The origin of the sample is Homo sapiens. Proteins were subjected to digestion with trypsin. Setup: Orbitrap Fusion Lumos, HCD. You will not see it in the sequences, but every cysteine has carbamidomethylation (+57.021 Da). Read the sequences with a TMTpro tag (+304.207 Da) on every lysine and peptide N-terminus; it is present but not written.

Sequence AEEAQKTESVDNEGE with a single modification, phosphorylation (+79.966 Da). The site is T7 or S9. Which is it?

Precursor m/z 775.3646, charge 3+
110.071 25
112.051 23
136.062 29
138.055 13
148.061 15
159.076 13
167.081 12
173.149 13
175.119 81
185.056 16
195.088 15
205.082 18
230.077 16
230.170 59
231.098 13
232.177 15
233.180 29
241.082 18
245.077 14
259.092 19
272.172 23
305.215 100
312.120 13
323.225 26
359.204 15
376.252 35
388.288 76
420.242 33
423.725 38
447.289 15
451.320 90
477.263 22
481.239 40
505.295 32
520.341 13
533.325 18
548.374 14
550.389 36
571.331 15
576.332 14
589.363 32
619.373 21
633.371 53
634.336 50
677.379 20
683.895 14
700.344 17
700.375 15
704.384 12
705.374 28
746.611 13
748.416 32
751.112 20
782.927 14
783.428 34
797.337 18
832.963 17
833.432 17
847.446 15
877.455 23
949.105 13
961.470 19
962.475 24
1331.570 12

On the basis of b7++ at 683.895 and b8++ at 748.416, the site that fits is S9, not T7. Result: site S9, AEEAQKTES(+79.97)VDNEGE.

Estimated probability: 98%
Labelled peaks:
148.061	y1
205.082	y2
305.215	whole tag
376.252	b1
505.295	b2
633.371	b6++
634.336	b3
677.379	a4
683.895	b7++
705.374	b4
748.416	b8++
782.927	b9-H3PO4++
833.432	b5